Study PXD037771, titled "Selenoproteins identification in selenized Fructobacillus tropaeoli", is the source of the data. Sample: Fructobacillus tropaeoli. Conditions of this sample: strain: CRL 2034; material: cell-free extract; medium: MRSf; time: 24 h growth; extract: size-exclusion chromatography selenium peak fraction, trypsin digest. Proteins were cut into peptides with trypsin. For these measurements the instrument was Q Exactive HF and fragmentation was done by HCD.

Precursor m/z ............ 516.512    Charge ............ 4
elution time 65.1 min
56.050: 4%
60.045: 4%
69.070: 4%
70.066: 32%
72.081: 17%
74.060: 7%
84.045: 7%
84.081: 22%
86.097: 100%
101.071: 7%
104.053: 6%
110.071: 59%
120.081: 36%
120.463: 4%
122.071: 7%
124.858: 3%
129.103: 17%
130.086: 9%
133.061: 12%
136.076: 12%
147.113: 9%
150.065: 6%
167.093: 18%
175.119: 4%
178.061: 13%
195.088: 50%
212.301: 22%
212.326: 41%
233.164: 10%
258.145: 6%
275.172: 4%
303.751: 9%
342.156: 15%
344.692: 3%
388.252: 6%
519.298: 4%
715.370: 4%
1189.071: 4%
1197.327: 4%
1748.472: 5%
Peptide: GHFLAGYGHPEAGHIMIQK
Estimated confidence: 90%
Modifications: none
Formula: C94H139N27O24S
Monoisotopic mass: 2062.0207 Da
Bonds covered: 6 of 18
Organism: Fructobacillus tropaeoli
Order not fixed by the main ion series: G1-H2, L4-I15
Peak labels: immonium P (70.07) | y1++ (74.06) | immonium E-H2O (84.05) | immonium K-NH3 (84.08) | immonium L/I (86.10) | immonium Q (101.07) | immonium M (104.05) | immonium H (110.07) | immonium F (120.08) | y1-H2O (129.10) | y1-NH3 (130.09) | immonium Y (136.08) | y1 (147.11) | a2 (167.09) | b2 (195.09) | y2-NH3 (258.15) | y2 (275.17) | b3 (342.16) | y3 (388.25) | y4 (519.30)